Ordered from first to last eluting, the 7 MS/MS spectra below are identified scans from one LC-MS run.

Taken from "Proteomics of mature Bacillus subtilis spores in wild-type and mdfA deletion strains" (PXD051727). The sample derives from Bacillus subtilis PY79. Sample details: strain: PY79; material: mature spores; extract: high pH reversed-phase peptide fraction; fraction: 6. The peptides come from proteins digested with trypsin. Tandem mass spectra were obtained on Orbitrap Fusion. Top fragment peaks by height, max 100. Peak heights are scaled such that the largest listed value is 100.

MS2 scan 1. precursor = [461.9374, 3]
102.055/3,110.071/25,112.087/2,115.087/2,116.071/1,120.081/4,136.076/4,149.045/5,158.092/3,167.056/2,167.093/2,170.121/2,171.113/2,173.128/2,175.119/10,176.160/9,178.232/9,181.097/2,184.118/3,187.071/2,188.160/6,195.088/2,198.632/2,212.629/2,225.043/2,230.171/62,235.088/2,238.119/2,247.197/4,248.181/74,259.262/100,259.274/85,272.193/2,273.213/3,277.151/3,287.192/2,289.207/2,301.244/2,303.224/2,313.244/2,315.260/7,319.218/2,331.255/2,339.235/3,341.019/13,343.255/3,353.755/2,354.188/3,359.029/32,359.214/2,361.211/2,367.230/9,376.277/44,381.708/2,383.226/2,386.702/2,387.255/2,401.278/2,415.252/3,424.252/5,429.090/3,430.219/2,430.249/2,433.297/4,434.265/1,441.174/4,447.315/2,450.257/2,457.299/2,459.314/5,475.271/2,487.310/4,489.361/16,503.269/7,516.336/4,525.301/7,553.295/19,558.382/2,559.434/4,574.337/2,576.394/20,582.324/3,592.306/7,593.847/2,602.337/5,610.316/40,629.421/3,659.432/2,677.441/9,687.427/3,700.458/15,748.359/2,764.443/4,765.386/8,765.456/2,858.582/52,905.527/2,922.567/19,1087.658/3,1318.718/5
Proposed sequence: (tmt)-HGEGPTSLK(tmt) (very strong)
Backbone bonds with an ion: 8 of 8; Order not fixed by the main ion series: none
Labelled peaks: {"376.277": "y1", "489.361": "y2", "576.394": "y3", "677.441": "y4", "367.230": "b1", "184.118": "b1^2+", "424.252": "b2", "212.629": "b2^2+", "553.295": "b3", "277.151": "b3^2+", "610.316": "b4", "354.188": "b5^2+", "558.382": "y3-18", "659.432": "y4-18", "592.306": "b4-18", "339.235": "a1", "525.301": "a3", "582.324": "a4", "102.055": "imm E", "110.071": "imm H", "230.171": "intact tag"}

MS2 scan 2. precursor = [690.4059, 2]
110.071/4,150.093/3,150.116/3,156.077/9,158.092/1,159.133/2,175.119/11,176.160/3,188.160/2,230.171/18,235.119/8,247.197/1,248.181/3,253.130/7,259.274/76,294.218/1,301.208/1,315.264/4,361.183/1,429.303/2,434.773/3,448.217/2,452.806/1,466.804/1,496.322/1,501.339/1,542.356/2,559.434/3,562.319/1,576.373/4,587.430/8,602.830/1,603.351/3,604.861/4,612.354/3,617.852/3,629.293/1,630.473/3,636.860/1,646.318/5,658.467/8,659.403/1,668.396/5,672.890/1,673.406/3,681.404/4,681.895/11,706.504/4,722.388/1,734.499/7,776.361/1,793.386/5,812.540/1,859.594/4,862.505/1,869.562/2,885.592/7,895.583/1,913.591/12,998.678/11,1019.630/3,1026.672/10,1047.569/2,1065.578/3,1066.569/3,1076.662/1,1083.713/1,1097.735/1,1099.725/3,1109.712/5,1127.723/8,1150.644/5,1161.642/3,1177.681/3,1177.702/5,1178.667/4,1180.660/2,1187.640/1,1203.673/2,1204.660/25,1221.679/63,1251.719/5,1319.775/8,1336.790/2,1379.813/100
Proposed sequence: (tmt)-K(tmt)FPTSGER (strong)
Backbone bonds with an ion: 6 of 7; Order not fixed by the main ion series: P3-T4
Labelled peaks: {"175.119": "y1", "361.183": "y3", "448.217": "y4", "646.318": "y6", "793.386": "y7", "587.430": "b1", "734.499": "b2", "466.804": "b4^2+", "1019.630": "b5", "1076.662": "b6", "603.351": "b7^2+", "158.092": "y1-17", "629.293": "y6-17", "776.361": "y7-17", "559.434": "a1", "706.504": "a2", "681.404": "precursor-18^2+", "681.895": "precursor-17^2+", "1379.813": "precursor", "230.171": "intact tag"}

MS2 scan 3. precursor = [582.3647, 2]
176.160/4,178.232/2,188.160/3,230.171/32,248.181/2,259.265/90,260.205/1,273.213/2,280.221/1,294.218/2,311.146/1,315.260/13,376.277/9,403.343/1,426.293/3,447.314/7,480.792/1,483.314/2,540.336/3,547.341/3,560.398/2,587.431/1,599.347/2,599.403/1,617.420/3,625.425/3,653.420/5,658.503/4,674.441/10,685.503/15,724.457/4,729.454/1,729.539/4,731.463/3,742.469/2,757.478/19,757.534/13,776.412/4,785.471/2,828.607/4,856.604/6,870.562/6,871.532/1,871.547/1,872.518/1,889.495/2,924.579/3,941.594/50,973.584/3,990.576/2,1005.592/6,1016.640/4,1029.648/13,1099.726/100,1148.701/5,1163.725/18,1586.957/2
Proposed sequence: (tmt)-LM(ox)GGLAK(tmt) (strong)
Backbone bonds with an ion: 5 of 6; Order not fixed by the main ion series: L1-M2
Labelled peaks: {"376.277": "y1", "447.314": "y2", "560.398": "y3", "617.420": "y4", "674.441": "y5", "757.478": "y6-64", "426.293": "b2-64", "483.314": "b3-64", "540.336": "b4-64", "653.420": "b5-64", "724.457": "b6-64", "315.260": "a1", "1163.725": "precursor", "230.171": "intact tag"}

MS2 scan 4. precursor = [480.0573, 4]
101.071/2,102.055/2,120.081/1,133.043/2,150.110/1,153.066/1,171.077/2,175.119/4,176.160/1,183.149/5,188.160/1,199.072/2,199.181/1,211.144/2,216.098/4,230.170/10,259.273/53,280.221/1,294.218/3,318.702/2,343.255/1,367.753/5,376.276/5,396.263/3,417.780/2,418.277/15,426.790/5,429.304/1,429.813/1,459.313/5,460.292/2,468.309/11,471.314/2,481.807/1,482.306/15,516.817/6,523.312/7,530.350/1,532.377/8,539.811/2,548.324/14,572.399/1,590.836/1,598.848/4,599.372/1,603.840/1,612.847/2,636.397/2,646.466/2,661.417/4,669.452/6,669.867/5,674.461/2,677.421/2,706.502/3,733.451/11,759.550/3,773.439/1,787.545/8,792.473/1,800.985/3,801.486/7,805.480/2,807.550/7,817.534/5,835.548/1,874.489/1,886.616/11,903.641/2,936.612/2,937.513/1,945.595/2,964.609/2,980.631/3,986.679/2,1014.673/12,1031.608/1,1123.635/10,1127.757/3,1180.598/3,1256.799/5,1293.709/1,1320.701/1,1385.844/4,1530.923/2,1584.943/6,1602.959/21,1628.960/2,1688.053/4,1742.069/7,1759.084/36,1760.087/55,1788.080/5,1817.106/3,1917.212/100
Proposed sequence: (tmt)-SK(tmt)LVQLEEK(tmt)R (strong)
Backbone bonds with an ion: 8 of 9; Order not fixed by the main ion series: S1-K2
Labelled peaks: {"175.119": "y1", "532.377": "y2", "661.417": "y3", "1031.608": "y6", "674.461": "b2", "787.545": "b3", "886.616": "b4", "1014.673": "b5", "1127.757": "b6", "1256.799": "b7", "1385.844": "b8", "773.439": "y4-17", "646.466": "a2", "759.550": "a3", "986.679": "a5", "1917.212": "precursor", "101.071": "imm Q", "102.055": "imm E", "230.170": "intact tag"}

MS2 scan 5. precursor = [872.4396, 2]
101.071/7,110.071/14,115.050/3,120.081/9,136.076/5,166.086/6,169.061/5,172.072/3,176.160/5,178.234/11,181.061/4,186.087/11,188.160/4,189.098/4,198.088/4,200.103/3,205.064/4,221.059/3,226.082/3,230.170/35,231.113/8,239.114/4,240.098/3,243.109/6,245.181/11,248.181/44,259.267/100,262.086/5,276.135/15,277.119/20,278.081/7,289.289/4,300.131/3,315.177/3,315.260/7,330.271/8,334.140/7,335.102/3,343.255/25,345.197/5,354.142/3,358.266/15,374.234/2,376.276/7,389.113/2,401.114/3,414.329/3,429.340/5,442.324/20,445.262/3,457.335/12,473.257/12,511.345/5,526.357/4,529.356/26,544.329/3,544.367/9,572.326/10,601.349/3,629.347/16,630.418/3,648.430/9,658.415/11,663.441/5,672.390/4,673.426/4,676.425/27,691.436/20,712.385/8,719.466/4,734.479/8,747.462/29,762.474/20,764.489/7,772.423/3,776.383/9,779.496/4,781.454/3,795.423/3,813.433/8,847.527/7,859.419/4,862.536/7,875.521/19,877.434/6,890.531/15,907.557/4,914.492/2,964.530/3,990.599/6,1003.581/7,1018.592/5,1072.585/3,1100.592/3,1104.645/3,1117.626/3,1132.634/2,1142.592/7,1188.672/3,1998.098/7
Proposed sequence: (tmt)-LVSFAQQQM(ox)GGGQF at M+1 (strong)
Backbone bonds with an ion: 8 of 13; Order not fixed by the main ion series: Q8-Q13
Labelled peaks: {"166.086": "y1", "343.255": "b1", "442.324": "b2", "529.356": "b3", "676.425": "b4", "747.462": "b5", "875.521": "b6", "1003.581": "b7", "276.135": "y2-18", "277.119": "y2-17", "334.140": "y3-17", "511.345": "b3-18", "658.415": "b4-18", "315.260": "a1", "414.329": "a2", "648.430": "a4", "719.466": "a5", "847.527": "a6", "172.072": "int. GGG", "243.109": "int. GGQ", "262.086": "int. M(ox)GG", "300.131": "int. GGGQ", "101.071": "imm Q", "120.081": "imm F", "230.170": "intact tag"}

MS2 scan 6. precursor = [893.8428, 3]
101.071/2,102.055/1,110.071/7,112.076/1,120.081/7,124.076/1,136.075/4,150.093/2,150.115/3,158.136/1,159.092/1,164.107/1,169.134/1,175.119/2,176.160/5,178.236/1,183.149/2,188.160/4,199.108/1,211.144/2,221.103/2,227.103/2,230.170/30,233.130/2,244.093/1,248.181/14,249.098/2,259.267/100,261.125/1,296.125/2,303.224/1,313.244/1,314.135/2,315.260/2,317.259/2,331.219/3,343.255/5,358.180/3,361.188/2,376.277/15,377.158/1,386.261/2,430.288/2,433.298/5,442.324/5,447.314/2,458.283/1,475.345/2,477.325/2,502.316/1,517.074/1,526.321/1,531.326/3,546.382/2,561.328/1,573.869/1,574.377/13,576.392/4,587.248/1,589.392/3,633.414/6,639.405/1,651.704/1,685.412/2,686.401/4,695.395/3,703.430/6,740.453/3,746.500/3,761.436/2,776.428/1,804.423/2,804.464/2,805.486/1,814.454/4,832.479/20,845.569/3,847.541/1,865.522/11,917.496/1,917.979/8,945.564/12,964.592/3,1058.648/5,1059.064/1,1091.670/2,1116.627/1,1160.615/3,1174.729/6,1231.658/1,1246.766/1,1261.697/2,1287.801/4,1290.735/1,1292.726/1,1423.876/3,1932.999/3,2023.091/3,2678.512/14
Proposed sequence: (tmt)-TVMNELK(tmt)DC(cam)GLDVISIGK(tmt) (strong)
Backbone bonds with an ion: 11 of 17; Order not fixed by the main ion series: N4-L6, K7-D8, C9-D12
Labelled peaks: {"376.277": "y1", "433.298": "y2", "546.382": "y3", "633.414": "y4", "746.500": "y5", "845.569": "y6", "1290.735": "y10", "331.219": "b1", "430.288": "b2", "561.328": "b3", "917.496": "b6", "695.395": "b8^2+", "917.979": "b12^2+", "1059.064": "b15-17^2+", "303.224": "a1", "102.055": "imm E", "230.170": "intact tag"}

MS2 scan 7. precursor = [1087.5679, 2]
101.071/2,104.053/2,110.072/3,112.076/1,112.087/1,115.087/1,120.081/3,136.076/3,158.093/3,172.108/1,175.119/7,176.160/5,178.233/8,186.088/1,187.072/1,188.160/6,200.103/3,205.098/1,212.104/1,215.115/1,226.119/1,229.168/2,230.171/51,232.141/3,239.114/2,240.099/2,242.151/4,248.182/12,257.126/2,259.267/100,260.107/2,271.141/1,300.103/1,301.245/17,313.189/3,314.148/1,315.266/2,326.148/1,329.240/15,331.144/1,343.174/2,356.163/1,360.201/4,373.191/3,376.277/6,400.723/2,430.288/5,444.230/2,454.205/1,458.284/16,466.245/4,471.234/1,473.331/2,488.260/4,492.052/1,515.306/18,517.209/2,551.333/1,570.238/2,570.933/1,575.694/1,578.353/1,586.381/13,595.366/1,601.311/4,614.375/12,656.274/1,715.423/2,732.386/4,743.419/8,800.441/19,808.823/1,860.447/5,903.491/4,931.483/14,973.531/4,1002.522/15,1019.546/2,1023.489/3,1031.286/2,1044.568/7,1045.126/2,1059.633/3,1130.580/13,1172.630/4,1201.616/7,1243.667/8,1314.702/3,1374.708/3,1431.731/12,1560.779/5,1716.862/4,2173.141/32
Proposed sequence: (tmt)-VEGVEGMAQALQMIQQGR (very strong)
Backbone bonds with an ion: 16 of 17; Order not fixed by the main ion series: M13-I14
Labelled peaks: {"175.119": "y1", "232.141": "y2", "360.201": "y3", "488.260": "y4", "732.386": "y6", "860.447": "y7", "973.531": "y8", "1044.568": "y9", "1172.630": "y10", "1243.667": "y11", "1374.708": "y12", "1431.731": "y13", "1560.779": "y14", "1716.862": "y16", "329.240": "b1", "458.284": "b2", "515.306": "b3", "614.375": "b4", "743.419": "b5", "800.441": "b6", "931.483": "b7", "1002.522": "b8", "1130.580": "b9", "1201.616": "b10", "1314.702": "b11", "158.093": "y1-17", "215.115": "y2-17", "343.174": "y3-17", "471.234": "y4-17", "301.245": "a1", "430.288": "a2", "586.381": "a4", "715.423": "a5", "903.491": "a7", "172.108": "int. AQ-28", "186.088": "int. QG", "187.072": "int. EG", "200.103": "int. AQ", "242.151": "int. LQ", "257.126": "int. QQ", "260.107": "int. QM", "271.141": "int. AQA", "313.189": "int. QAL", "314.148": "int. QQG", "331.144": "int. MAQ", "373.191": "int. LQM", "444.230": "int. ALQM", "101.071": "imm Q", "104.053": "imm M", "112.087": "imm R-17", "230.171": "intact tag"}